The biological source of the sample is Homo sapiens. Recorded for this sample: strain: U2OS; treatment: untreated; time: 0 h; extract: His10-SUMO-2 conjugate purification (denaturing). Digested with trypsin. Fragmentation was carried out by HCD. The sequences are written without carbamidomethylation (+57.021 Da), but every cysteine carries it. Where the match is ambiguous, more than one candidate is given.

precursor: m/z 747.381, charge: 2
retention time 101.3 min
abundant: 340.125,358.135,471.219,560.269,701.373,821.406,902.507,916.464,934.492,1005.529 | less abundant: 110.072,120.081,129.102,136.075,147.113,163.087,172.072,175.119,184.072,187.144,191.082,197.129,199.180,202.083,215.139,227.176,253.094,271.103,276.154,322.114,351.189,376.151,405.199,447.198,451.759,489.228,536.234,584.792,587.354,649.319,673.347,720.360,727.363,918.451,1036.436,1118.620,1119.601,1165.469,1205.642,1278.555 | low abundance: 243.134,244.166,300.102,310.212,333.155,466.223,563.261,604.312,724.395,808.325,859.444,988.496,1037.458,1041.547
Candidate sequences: {"(+43.01)-GTSSIAITALMEEK": "almost certain, 99%"}
Mods: carbamylation on the N-terminus; Chemical formula: C62H108N16O24S; Source protein: E3 ubiquitin-protein ligase RBBP6 (RBBP6, Q7Z6E9); Residues: 449-462; Protein's organism: Homo sapiens; Observed mass: 1492.747 Da; Order not shown by the fragments: G1-T2
Marked peaks:
- y1+, 147.113
- y2+, 276.154
- y3+, 405.199
- y4+, 536.234
- y5+, 649.319
- y6+, 720.360
- y7+, 821.406
- y8+, 934.492
- y9+, 1005.529
- y10+, 1118.620
- y11+, 1205.642
- b2+, 202.083
- b4+, 376.151
- b5+, 489.228
- b6+, 560.269
- b7+, 673.347
- y1-H2O+, 129.102
- y9-NH3+, 988.496
- b2-H2O+, 184.072
- b3-H2O+, 271.103
- b4-H2O+, 358.135
- b5-H2O+, 471.219
- internal-IT-CO, 187.144
- internal-IT-H2O, 197.129
- internal-IT, 215.139